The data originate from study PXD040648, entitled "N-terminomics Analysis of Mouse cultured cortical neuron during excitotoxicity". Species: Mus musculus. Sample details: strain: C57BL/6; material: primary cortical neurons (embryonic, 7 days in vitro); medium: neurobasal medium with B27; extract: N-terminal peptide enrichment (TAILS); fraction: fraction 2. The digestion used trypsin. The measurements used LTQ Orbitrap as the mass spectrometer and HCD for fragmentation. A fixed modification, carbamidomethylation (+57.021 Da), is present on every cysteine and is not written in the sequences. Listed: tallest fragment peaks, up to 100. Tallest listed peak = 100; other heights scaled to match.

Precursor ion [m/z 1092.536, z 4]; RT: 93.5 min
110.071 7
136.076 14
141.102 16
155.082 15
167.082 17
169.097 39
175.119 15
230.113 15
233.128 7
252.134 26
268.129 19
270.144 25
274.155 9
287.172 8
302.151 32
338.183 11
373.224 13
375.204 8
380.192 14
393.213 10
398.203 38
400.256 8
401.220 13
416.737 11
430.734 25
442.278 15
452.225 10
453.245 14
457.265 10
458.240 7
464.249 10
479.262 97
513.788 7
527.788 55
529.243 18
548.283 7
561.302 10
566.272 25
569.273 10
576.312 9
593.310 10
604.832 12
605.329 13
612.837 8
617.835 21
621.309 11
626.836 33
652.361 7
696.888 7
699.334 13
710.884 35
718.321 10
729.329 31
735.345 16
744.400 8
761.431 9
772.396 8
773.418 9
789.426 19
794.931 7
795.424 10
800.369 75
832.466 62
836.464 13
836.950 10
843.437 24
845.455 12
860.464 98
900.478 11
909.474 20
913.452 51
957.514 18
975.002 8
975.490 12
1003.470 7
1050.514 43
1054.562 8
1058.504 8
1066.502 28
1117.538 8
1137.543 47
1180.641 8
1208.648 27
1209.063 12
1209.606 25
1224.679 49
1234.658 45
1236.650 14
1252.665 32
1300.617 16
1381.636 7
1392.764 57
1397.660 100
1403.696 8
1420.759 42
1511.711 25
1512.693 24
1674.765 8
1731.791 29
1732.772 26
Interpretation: SK(me2)R(me2)PSYAPPPTPAPATQM(ox)PSTPGFVGYNPYSHLAYNNYR - less likely
Measured neutral mass: 4366.115 Da
Peak labels:
110.071 H immonium
136.076 Y immonium
175.119 y1
252.134 internal TPA-18
270.144 internal TPA
302.151 internal PGF
338.183 y2
393.213 internal PPPT
398.203 internal PATQ
401.220 internal PGFV
452.225 y3
458.240 internal PGFVG
464.249 internal PPTPA
561.302 internal PPPTPA
566.272 y4
569.273 y9^2+
699.334 y11^2+
729.329 y5
800.369 y6
913.452 y7
1050.514 y8
1066.502 y18^2+
1137.543 y9
1209.063 y21^2+
1300.617 y10
1397.660 y11
1511.711 y12
1674.765 y13
1731.791 y14